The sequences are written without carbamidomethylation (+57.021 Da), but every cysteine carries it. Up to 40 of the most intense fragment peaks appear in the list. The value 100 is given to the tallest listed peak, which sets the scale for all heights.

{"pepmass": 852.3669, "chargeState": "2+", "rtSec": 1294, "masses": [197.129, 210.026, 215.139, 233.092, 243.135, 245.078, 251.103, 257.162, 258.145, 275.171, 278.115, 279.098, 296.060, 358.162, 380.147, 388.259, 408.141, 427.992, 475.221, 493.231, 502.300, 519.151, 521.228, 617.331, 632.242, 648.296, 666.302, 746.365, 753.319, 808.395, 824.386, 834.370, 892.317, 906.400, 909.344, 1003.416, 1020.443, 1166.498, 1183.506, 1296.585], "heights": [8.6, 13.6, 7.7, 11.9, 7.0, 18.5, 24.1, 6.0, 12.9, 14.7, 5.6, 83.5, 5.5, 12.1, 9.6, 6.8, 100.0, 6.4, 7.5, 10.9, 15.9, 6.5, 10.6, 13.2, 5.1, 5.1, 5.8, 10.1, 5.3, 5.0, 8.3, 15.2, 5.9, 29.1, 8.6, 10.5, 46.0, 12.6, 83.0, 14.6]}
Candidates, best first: {"YDEIYNCEDNIQK": "almost certain"}
Formula: C72H106N18O28S; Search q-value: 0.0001; Stretches of unproven order: Y1-D2, Q12-K13
Labelled peaks: 215.139 int EI-CO | 243.135 int EI | 245.078 int DE | 251.103 a2 | 257.162 y2-H2O | 258.145 y2-NH3 | 275.171 y2 | 278.115 int YN | 279.098 b2 | 358.162 int DEI | 380.147 a3 | 388.259 y3 | 408.141 b3 | 493.231 a4 | 502.300 y4 | 519.151 int NCED | 521.228 b4 | 617.331 y5 | 746.365 y6 | 906.400 y7 | 1003.416 y8-NH3 | 1020.443 y8 | 1183.506 y9 | 1296.585 y10

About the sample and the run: The proteins were cleaved with trypsin. How were the ions fragmented? By HCD.